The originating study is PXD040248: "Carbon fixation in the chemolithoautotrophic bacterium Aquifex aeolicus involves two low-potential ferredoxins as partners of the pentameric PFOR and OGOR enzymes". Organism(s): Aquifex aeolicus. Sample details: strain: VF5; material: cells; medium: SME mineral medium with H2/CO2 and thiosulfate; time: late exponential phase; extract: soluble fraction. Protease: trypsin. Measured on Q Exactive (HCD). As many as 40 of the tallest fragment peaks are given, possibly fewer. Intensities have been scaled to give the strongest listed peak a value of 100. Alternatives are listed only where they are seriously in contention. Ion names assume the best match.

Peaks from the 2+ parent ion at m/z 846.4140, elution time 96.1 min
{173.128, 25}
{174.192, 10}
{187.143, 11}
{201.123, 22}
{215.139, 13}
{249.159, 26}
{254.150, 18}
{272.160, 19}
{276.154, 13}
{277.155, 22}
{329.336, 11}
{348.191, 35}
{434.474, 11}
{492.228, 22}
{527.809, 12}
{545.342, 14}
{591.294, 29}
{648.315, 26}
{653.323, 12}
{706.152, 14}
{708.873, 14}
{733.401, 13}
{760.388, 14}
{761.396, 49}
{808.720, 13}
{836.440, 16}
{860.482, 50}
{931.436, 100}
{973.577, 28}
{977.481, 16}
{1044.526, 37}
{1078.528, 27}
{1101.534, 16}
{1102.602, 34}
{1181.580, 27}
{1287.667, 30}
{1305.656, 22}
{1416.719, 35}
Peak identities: a2 = 173.128, b2 = 201.123, y2 = 276.154, b3 = 348.191, y4 = 492.228, y5 = 591.294, b5 = 648.315, a6 = 733.401, b6 = 761.396, y8 = 931.436, y9 = 1044.526, b9 = 1101.534, y10 = 1181.580
Suggested sequence: SLFYHLPQDVSEEK [99%]
Monoisotopic mass: 1690.8203 Da
Error: -4.0 ppm
Explained intensity: 46%
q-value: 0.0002
Protein: Bifunctional protein FolD (folD, O67736)
Taxon: Aquifex aeolicus
Measured neutral mass: 1690.813 Da